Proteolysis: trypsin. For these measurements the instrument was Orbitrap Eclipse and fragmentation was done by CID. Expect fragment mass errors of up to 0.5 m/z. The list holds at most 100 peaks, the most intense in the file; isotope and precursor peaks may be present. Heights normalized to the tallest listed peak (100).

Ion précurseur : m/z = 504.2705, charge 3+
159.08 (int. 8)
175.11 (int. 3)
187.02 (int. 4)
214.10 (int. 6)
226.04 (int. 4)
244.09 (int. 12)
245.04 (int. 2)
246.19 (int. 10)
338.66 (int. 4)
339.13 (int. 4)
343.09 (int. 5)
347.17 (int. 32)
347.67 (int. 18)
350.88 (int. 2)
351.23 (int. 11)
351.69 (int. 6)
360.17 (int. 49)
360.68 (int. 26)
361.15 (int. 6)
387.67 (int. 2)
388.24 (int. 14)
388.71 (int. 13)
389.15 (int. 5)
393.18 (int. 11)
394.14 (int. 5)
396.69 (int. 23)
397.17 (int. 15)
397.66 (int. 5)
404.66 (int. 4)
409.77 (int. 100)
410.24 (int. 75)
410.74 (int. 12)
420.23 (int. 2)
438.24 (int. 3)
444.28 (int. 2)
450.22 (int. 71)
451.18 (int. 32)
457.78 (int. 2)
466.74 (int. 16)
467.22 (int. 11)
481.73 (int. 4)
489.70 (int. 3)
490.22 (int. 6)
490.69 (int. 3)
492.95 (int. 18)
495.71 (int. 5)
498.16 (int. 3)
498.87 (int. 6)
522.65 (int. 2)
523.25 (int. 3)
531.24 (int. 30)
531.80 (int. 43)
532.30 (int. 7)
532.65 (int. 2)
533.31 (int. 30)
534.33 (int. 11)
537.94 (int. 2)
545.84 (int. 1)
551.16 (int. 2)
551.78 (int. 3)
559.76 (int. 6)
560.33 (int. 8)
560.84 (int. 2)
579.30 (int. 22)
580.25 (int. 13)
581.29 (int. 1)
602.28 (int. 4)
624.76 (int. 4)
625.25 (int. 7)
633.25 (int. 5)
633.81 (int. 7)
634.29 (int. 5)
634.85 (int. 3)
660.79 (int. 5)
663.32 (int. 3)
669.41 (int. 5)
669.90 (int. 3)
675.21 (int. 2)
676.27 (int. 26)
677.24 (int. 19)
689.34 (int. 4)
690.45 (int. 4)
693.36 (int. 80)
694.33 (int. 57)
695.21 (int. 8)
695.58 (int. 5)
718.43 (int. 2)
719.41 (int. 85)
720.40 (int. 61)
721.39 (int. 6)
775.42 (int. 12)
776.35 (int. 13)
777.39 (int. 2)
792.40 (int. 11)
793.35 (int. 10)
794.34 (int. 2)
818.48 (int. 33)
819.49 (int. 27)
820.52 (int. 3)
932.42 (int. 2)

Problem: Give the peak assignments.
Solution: y1 +R = 175.11, y2 +A = 246.19, y3 +F = 393.18, y4 +G = 450.22, y5 +E = 579.30, y6 +N = 693.36, y6²⁺ = 347.17, y7 +V = 792.40, y7²⁺ = 396.69, y8²⁺ +W = 489.70, b1 +[+304.2071]-D = 420.23, b2 +I = 533.31, b3 +W = 719.41, b3²⁺ = 360.17, b4 +V = 818.48, b4²⁺ = 409.77, b5²⁺ +N = 466.74, b6²⁺ +E = 531.24, b7²⁺ +G = 559.76, y6-NH3 = 676.27, y7-NH3 = 775.42, Imm-W = 159.08, b2 13C = 534.33

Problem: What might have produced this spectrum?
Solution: [+304.2071]-DIWVNEGFAR
Estimated confidence: very high, 99%

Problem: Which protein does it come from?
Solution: Aminopeptidase N (J4032_14500, A0ABY3WPW3), residues 335 to 344; the same sequence is also encoded elsewhere (other genes: 1).